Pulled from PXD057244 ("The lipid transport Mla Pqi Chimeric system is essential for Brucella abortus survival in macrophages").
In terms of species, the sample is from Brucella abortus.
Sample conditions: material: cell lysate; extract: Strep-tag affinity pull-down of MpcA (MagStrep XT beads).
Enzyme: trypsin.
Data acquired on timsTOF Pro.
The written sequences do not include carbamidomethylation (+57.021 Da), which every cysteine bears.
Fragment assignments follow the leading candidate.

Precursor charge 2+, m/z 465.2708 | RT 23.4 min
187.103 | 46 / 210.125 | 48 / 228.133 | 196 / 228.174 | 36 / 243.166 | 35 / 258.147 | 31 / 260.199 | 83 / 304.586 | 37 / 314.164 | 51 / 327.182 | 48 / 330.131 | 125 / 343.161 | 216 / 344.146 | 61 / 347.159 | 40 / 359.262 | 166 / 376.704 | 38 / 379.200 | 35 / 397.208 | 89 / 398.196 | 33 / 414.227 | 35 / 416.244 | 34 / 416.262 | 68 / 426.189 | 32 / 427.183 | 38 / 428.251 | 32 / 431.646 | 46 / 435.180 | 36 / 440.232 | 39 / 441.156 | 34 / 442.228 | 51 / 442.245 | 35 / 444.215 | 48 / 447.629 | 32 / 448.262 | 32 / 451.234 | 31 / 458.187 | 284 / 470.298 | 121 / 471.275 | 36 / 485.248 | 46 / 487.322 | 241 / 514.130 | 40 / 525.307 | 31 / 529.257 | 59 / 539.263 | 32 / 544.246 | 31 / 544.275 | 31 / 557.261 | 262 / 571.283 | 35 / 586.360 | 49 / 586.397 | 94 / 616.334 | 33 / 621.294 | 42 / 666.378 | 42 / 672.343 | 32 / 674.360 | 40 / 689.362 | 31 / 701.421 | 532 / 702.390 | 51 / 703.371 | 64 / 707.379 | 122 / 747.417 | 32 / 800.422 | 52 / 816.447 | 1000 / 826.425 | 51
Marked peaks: y(7) = 816.447, y(6) = 701.421, internal-DDVQ = 458.187, y(4) = 487.322, internal-DVQ = 343.161, internal-VQ = 228.133, y(3) = 359.262, internal-DDV = 330.131, y(4)-NH3 = 470.298, y(5) = 586.397, y(2) = 260.199, b(3) = 344.146, internal-DVQV = 442.228, y(2)-NH3 = 243.166, b(5) = 571.283
Top hit: LDDVQVIK
Reliability: confident
PTMs: none
Chemical formula: C41H72N10O14
Error: +4.4 ppm
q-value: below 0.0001
Source protein: Putative binding protein BruAb2_1122 (BruAb2_1122, Q576E1)
Residues: 149-156
Protein's organism: Brucella abortus
Observed mass: 928.527 Da
Stretches of unproven order: I7-K8